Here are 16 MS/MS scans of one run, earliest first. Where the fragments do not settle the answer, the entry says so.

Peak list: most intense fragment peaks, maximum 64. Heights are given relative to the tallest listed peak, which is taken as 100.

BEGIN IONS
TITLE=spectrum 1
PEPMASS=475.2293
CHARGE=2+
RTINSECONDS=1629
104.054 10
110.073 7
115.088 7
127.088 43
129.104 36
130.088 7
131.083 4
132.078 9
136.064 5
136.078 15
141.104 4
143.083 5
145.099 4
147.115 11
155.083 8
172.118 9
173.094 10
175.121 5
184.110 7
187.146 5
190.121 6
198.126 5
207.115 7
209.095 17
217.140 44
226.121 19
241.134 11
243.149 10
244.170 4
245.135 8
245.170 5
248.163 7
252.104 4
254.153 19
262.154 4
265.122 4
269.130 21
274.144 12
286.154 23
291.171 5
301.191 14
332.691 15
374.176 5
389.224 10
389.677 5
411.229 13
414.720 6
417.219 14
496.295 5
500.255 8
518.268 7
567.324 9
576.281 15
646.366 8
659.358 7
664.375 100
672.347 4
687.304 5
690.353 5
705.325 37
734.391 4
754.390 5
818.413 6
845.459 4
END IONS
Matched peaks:
* 175.121 = y1
* 262.154 = y2
* 576.281 = y5
* 705.325 = y6
* 818.413 = y7
* 245.135 = b2
* 374.176 = b3
* 687.304 = y6-H2O
* 217.140 = a2
* 104.054 = imm M
Putative peptide: MIEGQESR 0.75
Observed mass: 948.444 Da

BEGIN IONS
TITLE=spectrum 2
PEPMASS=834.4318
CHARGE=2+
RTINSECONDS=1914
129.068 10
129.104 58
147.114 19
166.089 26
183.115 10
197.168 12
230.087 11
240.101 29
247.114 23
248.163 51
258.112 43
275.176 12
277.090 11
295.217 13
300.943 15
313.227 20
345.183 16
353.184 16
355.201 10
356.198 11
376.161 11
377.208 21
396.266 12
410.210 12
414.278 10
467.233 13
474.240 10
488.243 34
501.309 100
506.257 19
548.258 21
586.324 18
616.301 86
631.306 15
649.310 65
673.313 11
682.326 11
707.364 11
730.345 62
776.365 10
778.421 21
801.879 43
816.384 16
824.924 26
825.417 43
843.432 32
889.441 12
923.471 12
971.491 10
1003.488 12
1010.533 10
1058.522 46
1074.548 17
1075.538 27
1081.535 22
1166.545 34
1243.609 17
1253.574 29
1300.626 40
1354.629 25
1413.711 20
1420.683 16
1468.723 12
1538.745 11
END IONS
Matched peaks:
* 147.114 = y1
* 248.163 = y2
* 501.309 = y5
* 778.421 = y7
* 1081.535 = y10
* 1253.574 = y12
* 1354.629 = y13
* 1538.745 = y15
* 313.227 = b3
* 414.278 = b4
* 586.324 = b6
* 889.441 = b9
* 1003.488 = b10
* 1166.545 = b11
* 129.104 = y1-H2O
* 183.115 = b2-NH3
* 295.217 = b3-H2O
* 396.266 = b4-H2O
* 824.924 = parent-H2O^2+
* 825.417 = parent-NH3^2+
* 355.201 = PGVT internal
Putative peptide: KALTGDTSDNYPGVTK at M+1 0.99
Matched intensity: 37%
Observed mass: 1666.849 Da (M+1 peak)

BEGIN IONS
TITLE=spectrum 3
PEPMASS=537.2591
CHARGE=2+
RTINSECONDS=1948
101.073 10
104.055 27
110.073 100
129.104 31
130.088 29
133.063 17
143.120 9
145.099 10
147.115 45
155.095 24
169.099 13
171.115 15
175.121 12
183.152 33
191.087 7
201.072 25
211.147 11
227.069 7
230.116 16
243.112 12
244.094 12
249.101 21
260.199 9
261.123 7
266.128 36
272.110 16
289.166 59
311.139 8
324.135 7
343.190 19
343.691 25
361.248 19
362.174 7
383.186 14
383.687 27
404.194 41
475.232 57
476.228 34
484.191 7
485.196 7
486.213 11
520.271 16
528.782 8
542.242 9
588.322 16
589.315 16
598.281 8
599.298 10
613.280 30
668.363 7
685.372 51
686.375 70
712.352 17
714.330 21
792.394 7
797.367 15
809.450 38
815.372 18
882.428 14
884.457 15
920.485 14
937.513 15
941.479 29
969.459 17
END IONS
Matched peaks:
* 133.063 = y1
* 261.123 = y2
* 362.174 = y3
* 324.135 = b3
* 542.242 = b5
* 613.280 = b6
* 712.352 = b7
* 243.112 = y2-H2O
* 244.094 = y2-NH3
* 101.073 = imm Q
* 110.073 = imm H
Putative peptide: GHEFAAVTQN 0.85
Matched intensity: 17%
Observed mass: 1072.504 Da

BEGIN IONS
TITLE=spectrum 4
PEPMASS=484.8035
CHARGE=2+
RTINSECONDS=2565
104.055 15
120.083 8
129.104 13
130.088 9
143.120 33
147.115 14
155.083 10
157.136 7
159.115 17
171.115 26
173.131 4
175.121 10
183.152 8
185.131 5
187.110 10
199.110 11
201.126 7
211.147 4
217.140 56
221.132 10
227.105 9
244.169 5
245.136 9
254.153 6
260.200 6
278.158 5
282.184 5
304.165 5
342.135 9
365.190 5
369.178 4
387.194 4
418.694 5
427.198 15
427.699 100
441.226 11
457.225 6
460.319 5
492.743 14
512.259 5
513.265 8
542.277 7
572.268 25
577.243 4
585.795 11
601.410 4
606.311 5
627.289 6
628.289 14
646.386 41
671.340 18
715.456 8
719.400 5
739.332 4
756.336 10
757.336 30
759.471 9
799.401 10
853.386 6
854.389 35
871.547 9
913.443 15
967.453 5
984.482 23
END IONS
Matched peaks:
* 175.121 = y1
* 601.410 = y5
* 715.456 = y6
* 871.547 = y8
* 155.083 = b2
* 254.153 = b3
Putative peptide: PGVNTVILR 0.75
Observed mass: 967.592 Da

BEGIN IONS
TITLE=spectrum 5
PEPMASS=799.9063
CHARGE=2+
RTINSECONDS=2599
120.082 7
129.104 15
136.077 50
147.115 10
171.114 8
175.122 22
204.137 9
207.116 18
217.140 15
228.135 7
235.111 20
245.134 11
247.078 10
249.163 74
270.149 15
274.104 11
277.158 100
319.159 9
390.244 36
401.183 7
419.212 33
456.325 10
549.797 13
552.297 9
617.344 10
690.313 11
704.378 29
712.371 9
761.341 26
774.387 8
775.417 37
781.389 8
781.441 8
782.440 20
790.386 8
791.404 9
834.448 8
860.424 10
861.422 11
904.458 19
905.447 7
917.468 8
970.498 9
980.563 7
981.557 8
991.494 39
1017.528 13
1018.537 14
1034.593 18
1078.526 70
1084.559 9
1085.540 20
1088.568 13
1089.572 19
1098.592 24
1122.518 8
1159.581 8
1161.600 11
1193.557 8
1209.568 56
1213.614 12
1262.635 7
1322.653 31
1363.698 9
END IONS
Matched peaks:
* 175.122 = y1
* 617.344 = y5
* 704.378 = y6
* 775.417 = y7
* 904.458 = y8
* 991.494 = y9
* 1078.526 = y10
* 1209.568 = y11
* 1322.653 = y12
* 277.158 = b2
* 390.244 = b3
* 249.163 = a2
* 217.140 = IM-CO internal
* 228.135 = NL internal
* 245.134 = IM internal
* 136.077 = imm Y
Putative peptide: YIIMSSEASSNLQR 0.99
Matched intensity: 51%
Observed mass: 1597.798 Da

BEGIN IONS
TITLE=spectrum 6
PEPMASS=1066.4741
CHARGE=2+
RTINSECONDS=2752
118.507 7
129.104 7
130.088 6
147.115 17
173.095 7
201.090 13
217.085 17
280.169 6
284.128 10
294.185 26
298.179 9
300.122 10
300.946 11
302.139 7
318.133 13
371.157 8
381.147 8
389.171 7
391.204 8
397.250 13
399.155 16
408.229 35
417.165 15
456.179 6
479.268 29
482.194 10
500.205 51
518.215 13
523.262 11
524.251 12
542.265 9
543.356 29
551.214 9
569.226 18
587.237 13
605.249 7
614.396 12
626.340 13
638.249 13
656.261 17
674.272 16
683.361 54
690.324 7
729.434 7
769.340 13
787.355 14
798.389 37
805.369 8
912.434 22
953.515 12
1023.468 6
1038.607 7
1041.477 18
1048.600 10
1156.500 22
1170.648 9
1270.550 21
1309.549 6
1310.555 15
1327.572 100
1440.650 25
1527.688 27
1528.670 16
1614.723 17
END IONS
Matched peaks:
* 147.115 = y1
* 294.185 = y2
* 408.229 = y3
* 479.268 = y4
* 626.340 = y5
* 683.361 = y6
* 798.389 = y7
* 912.434 = y8
* 1041.477 = y9
* 1156.500 = y10
* 1270.550 = y11
* 1327.572 = y12
* 1440.650 = y13
* 1527.688 = y14
* 1614.723 = y15
* 201.090 = b2
* 302.139 = b3
* 417.165 = b4
* 518.215 = b5
* 605.249 = b6
* 805.369 = b8
* 129.104 = y1-H2O
* 130.088 = y1-NH3
* 391.204 = y3-NH3
* 1023.468 = y9-H2O
* 1310.555 = y12-NH3
* 284.128 = b3-H2O
* 399.155 = b4-H2O
* 500.205 = b5-H2O
* 587.237 = b6-H2O
* 674.272 = b7-H2O
* 787.355 = b8-H2O
* 173.095 = a2
* 389.171 = a4
* 217.085 = TD internal
* 300.122 = TDT-H2O internal
* 318.133 = TDT internal
Putative peptide: EATDTSSLGNDENN(deam)GFANFK 0.98
Matched intensity: 71%
Observed mass: 2130.934 Da

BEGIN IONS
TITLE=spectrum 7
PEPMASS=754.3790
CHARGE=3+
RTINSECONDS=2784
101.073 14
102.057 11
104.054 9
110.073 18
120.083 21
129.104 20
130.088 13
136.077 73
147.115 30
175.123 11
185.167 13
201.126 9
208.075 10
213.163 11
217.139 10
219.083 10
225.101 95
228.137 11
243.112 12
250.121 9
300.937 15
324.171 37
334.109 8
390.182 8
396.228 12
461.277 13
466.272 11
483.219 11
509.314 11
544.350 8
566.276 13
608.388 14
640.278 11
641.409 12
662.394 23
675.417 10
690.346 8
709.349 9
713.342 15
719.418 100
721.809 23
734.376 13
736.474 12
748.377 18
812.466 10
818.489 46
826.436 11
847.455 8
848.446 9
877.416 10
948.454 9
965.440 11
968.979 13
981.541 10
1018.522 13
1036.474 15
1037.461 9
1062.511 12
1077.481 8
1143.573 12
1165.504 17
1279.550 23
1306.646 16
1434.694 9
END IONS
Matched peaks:
* 147.115 = y1
* 461.277 = y5
* 675.417 = y7
* 812.466 = y8
* 1143.573 = y11
* 1306.646 = y12
* 1434.694 = y13
* 968.979 = y17^2+
* 1018.522 = y18^2+
* 225.101 = b2
* 324.171 = b3
* 566.276 = b5
* 713.342 = b6
* 826.436 = b7
* 129.104 = y1-H2O
* 130.088 = y1-NH3
* 709.349 = y13-NH3^2+
* 748.377 = parent-NH3^3+
* 243.112 = NQ internal
* 390.182 = NQF internal
* 101.073 = imm Q
* 102.057 = imm E
* 110.073 = imm H
* 120.083 = imm F
* 136.077 = imm Y
Putative peptide: SHVNQFIQYSEDHTIGSGLK at M+1 0.99
Matched intensity: 47%
Observed mass: 2260.115 Da (M+1 peak)

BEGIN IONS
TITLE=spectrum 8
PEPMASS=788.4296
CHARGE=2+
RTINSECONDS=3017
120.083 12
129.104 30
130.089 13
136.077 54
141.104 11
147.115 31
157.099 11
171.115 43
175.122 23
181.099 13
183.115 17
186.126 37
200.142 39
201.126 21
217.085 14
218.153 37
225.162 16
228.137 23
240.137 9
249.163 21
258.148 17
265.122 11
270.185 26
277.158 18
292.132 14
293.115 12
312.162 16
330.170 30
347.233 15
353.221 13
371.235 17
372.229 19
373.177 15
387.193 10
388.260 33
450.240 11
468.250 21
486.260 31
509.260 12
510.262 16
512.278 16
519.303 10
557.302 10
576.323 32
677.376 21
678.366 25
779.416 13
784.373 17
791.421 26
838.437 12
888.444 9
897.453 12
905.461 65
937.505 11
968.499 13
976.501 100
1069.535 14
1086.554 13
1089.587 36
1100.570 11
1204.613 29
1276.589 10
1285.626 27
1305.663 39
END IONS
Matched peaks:
* 147.115 = y1
* 218.153 = y2
* 388.260 = y4
* 519.303 = y5
* 576.323 = y6
* 677.376 = y7
* 791.421 = y8
* 905.461 = y9
* 976.501 = y10
* 1089.587 = y11
* 1204.613 = y12
* 1305.663 = y13
* 171.115 = b2
* 270.185 = b3
* 371.235 = b4
* 486.260 = b5
* 129.104 = y1-H2O
* 130.089 = y1-NH3
* 200.142 = y2-H2O
* 201.126 = y2-NH3
* 888.444 = y9-NH3
* 353.221 = b4-H2O
* 468.250 = b5-H2O
* 779.416 = parent-NH3^2+
* 157.099 = GV internal
* 217.085 = TD internal
* 240.137 = GVT-H2O internal
* 258.148 = GVT internal
* 312.162 = TDL-H2O internal
* 330.170 = TDL internal
* 373.177 = GVTD internal
Putative peptide: IGVTDLANNTGMGLAK at M+1 0.99
Matched intensity: 60%
Observed mass: 1574.845 Da (M+1 peak)

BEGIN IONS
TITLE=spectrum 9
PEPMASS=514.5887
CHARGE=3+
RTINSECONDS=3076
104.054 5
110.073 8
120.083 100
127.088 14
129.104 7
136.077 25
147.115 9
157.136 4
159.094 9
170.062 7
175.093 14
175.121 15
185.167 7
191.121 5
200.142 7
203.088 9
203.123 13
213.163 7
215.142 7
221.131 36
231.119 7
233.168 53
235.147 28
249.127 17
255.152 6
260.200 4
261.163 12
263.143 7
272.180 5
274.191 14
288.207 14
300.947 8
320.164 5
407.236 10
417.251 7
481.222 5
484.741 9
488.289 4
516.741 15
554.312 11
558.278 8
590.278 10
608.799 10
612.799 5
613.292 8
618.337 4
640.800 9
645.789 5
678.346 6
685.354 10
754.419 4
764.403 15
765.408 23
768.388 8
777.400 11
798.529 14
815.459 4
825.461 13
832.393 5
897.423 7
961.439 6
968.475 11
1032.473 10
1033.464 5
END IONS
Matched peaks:
* 175.121 = y1
* 288.207 = y2
* 417.251 = y3
* 554.312 = y4
* 685.354 = y5
* 832.393 = y6
* 961.439 = y7
* 481.222 = y7^2+
* 1032.473 = y8
* 516.741 = y8^2+
* 590.278 = y9^2+
* 640.800 = y10^2+
* 261.163 = b2
* 768.388 = y6-CH4SO
* 968.475 = y8-CH4SO
* 484.741 = y8-CH4SO^2+
* 558.278 = y9-CH4SO^2+
* 608.799 = y10-CH4SO^2+
* 233.168 = a2
* 320.164 = TFA internal
* 104.054 = imm M
* 110.073 = imm H
* 120.083 = imm F
Putative peptide: FLTFAEM(ox)MHELR at M+1 0.95
Matched intensity: 45%
Observed mass: 1540.744 Da (M+1 peak)

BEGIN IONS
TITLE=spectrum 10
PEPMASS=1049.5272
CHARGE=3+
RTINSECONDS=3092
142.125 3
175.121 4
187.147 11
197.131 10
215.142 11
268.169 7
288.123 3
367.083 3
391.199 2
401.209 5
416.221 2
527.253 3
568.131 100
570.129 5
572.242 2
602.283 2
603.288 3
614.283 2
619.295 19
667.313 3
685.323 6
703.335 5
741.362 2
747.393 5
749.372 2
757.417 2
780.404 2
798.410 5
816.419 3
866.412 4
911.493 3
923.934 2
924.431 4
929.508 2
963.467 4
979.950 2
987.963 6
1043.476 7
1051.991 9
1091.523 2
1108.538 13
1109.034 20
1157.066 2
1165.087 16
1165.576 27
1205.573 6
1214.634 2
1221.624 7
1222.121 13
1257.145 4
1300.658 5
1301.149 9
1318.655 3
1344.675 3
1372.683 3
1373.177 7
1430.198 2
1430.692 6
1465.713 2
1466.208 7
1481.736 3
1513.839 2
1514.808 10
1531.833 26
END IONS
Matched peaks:
* 175.121 = y1
* 391.199 = y3
* 619.295 = y5
* 747.393 = y6
* 963.467 = y8
* 1091.523 = y9
* 1205.573 = y10
* 603.288 = y10^2+
* 1318.655 = y11
* 1481.736 = y12
* 741.362 = y12^2+
* 866.412 = y14^2+
* 923.934 = y15^2+
* 987.963 = y16^2+
* 1051.991 = y17^2+
* 1108.538 = y18^2+
* 1165.087 = y19^2+
* 1221.624 = y20^2+
* 1257.145 = y21^2+
* 1300.658 = y22^2+
* 1372.683 = y24^2+
* 1430.198 = y25^2+
* 1465.713 = y26^2+
* 215.142 = b2
* 401.209 = b4
* 703.335 = b8
* 816.419 = b9
* 929.508 = b10
* 1043.476 = y17-NH3^2+
* 197.131 = b2-H2O
* 268.169 = b3-H2O
* 527.253 = b6-H2O
* 614.283 = b7-H2O
* 685.323 = b8-H2O
* 798.410 = b9-H2O
* 911.493 = b10-H2O
* 187.147 = a2
* 288.123 = TAD internal
* 924.431 = y15^2+ isotope
* 1109.034 = y18^2+ isotope
* 1222.121 = y20^2+ isotope
* 1301.149 = y22^2+ isotope
* 1373.177 = y24^2+ isotope
* 1430.692 = y25^2+ isotope
* 1466.208 = y26^2+ isotope
Putative peptide: LTADGSSAILLQQDSYYINQSEKPMSER at M+2 0.99
Matched intensity: 58%
Observed mass: 3145.560 Da (M+2 peak)

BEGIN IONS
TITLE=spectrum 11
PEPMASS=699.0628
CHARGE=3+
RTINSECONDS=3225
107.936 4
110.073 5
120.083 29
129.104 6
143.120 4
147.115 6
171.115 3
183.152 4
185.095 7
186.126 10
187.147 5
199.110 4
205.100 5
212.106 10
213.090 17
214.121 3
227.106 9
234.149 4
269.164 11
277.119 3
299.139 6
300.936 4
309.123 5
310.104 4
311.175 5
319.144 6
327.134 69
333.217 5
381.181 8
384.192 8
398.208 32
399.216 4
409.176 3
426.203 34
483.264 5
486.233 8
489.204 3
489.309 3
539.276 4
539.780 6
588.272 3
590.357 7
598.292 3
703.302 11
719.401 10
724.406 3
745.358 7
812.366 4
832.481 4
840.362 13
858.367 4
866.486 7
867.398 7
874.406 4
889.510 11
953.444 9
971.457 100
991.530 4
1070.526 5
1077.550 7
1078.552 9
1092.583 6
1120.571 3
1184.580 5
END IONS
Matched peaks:
* 147.115 = y1
* 234.149 = y2
* 333.217 = y3
* 489.309 = y5
* 590.357 = y6
* 719.401 = y7
* 832.481 = y8
* 889.510 = y9
* 866.486 = b8
* 1092.583 = b10
* 129.104 = y1-H2O
* 110.073 = imm H
Putative peptide: STLLNHLSPELGLETGVVSK at M+1 0.90
Matched intensity: 12%
Observed mass: 2094.167 Da (M+1 peak)

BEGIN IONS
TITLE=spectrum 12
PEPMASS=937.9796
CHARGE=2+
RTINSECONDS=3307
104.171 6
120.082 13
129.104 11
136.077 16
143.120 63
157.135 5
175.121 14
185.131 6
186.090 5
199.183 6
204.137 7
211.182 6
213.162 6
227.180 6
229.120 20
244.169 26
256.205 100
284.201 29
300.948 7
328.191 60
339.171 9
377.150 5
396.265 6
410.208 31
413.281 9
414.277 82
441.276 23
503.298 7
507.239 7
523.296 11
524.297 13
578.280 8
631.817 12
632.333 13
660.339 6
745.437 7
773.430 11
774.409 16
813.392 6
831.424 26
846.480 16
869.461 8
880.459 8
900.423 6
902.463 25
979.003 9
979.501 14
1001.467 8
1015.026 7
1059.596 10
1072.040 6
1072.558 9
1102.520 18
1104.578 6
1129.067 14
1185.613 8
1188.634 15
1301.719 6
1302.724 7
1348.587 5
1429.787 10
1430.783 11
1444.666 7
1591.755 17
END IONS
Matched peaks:
* 244.169 = y2
* 813.392 = y6
* 900.423 = y7
* 1001.467 = y8
* 1102.520 = y9
* 1444.666 = y12
* 1591.755 = y13
* 284.201 = b2
* 660.339 = b5
* 773.430 = b6
* 129.104 = y1-H2O
* 143.120 = a1
* 256.205 = a2
* 745.437 = a6
* 377.150 = FDN internal
* 120.082 = imm F
* 136.077 = imm Y
Putative peptide: (cam)-LIFDNLTTSYQYDPK 0.65
Observed mass: 1873.945 Da

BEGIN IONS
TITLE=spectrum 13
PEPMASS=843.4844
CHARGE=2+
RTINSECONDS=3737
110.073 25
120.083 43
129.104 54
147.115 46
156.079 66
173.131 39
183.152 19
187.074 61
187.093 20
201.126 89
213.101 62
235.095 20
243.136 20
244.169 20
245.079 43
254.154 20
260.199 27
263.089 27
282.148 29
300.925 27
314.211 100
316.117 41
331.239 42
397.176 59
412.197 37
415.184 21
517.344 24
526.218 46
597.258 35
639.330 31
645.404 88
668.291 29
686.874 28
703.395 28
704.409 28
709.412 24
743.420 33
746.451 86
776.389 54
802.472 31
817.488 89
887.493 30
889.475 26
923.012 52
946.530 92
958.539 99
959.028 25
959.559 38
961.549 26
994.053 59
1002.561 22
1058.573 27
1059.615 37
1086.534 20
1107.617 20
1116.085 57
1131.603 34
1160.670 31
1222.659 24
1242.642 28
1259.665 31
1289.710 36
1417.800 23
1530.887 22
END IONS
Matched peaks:
* 156.079 = y1
* 213.101 = y2
* 412.197 = y4
* 639.330 = y6
* 776.389 = y7
* 889.475 = y8
* 1002.561 = y9
* 1131.603 = y10
* 1259.665 = y11
* 686.874 = y12^2+
* 743.420 = y13^2+
* 201.126 = b2
* 314.211 = b3
* 1530.887 = b14
* 1242.642 = y11-NH3
* 173.131 = a2
* 110.073 = imm H
Putative peptide: TVLIQELIHNIAQGH 0.99
Matched intensity: 28%
Observed mass: 1684.954 Da

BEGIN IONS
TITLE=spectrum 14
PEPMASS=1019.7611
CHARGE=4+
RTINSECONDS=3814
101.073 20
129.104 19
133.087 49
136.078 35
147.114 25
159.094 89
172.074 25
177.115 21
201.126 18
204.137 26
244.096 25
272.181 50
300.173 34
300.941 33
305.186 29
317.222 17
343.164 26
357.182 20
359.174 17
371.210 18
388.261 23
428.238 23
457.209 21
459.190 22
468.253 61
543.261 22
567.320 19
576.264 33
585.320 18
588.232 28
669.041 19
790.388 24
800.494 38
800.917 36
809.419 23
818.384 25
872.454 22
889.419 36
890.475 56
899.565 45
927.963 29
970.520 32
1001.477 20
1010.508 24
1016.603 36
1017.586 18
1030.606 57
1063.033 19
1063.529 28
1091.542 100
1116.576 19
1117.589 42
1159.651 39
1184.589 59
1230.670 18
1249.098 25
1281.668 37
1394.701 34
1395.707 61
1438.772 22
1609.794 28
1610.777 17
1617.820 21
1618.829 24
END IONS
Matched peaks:
* 147.114 = y1
* 371.210 = y3
* 889.419 = y7
* 927.963 = y15^2+
* 1063.033 = y18^2+
* 1091.542 = y19^2+
* 1184.589 = y20^2+
* 1249.098 = y21^2+
* 890.475 = b8
* 129.104 = y1-H2O
* 343.164 = QDV internal
* 357.182 = IQD internal
* 101.073 = imm Q
* 136.078 = imm Y
* 159.094 = imm W
* 1063.529 = y18^2+ isotope
Putative peptide: LASYIQDVPTVYDLEWGNGVLYGDIFKEPEYEHSK at M+1 0.90
Matched intensity: 30%
Observed mass: 4075.015 Da (M+1 peak)

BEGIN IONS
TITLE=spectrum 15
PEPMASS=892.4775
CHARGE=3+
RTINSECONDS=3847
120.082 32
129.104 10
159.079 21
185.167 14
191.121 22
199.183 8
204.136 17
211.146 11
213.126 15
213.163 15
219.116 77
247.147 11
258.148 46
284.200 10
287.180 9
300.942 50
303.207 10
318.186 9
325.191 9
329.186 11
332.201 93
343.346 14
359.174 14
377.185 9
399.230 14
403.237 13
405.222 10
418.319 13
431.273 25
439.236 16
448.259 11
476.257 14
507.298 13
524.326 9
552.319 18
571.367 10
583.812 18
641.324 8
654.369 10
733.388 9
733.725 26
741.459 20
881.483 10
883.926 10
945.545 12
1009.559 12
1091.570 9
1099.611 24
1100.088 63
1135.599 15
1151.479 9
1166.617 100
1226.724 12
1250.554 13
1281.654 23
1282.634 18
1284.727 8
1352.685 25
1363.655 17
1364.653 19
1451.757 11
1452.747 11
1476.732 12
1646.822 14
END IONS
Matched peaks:
* 641.324 = y5
* 1151.479 = y9
* 1250.554 = y10
* 1363.655 = y11
* 1476.732 = y12
* 1646.822 = y14
* 1100.088 = y19^2+
* 1135.599 = y20^2+
* 159.079 = b2
* 258.148 = b3
* 405.222 = b4
* 476.257 = b5
* 129.104 = y1-H2O
* 1091.570 = y19-NH3^2+
* 448.259 = a5
* 120.082 = imm F
* 1364.653 = y11 isotope
Putative peptide: SAVFAPLDNIGLIIVDEEHETTYK at M+1 0.45; or SAVFAPLN(deam)NIGLIIVDEEHETTYK at M+1 0.20; or SAVFAPLNN(deam)IGLIIVDEEHETTYK at M+1 0.15; or SAVFAPLNNIGLIIVDEEHETTYK at M+2 0.10
Observed mass: 2674.411 Da (M+1 peak)

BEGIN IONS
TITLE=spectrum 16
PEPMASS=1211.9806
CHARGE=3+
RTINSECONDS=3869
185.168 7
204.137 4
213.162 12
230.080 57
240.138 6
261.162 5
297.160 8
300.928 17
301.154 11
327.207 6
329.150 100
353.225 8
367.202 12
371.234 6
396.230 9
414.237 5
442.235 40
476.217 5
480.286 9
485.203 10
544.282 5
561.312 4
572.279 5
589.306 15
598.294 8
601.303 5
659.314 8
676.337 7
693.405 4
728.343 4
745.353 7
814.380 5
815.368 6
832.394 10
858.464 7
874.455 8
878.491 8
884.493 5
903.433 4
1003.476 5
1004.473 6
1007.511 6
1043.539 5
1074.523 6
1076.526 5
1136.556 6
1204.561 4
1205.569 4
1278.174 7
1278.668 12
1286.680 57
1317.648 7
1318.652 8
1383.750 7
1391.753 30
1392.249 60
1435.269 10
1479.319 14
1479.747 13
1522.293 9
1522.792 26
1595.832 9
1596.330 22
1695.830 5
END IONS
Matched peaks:
* 204.137 = y2
* 367.202 = y3
* 480.286 = y4
* 693.405 = y6
* 878.491 = y9
* 1007.511 = y10
* 1136.556 = y11
* 1286.680 = y25^2+
* 1391.753 = y27^2+
* 1435.269 = y28^2+
* 1522.293 = y30^2+
* 1595.832 = y31^2+
* 230.080 = b2
* 329.150 = b3
* 442.235 = b4
* 589.306 = b5
* 676.337 = b6
* 1278.174 = y25-NH3^2+
* 572.279 = b5-NH3
* 659.314 = b6-NH3
* 745.353 = b7-H2O
* 832.394 = b8-H2O
* 301.154 = a3
* 414.237 = a4
* 561.312 = a5
* 185.168 = VI-CO internal
* 213.162 = VI internal
* 261.162 = IF internal
* 327.207 = NVI internal
* 353.225 = KLE-H2O internal
* 371.234 = KLE internal
* 1278.668 = y25-NH3^2+ isotope
* 1392.249 = y27^2+ isotope
* 1522.792 = y30^2+ isotope
* 1596.330 = y31^2+ isotope
Putative peptide: DNVIFSSSPIPGNTASVNQVINKLEEGGANVIYGK at M+2 0.90
Matched intensity: 75%
Observed mass: 3632.920 Da (M+2 peak)

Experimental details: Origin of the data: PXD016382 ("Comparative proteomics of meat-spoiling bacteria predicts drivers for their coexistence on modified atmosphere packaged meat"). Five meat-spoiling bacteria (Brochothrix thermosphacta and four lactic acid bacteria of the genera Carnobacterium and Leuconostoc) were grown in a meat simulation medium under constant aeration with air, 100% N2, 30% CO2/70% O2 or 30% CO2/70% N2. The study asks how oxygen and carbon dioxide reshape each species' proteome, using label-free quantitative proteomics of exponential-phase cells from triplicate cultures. Recorded for this sample: material: bacterial cells; medium: meat simulation medium; time: exponential growth phase. Cleaved with trypsin. The spectra come from Q Exactive HF-X, and fragmentation was by HCD.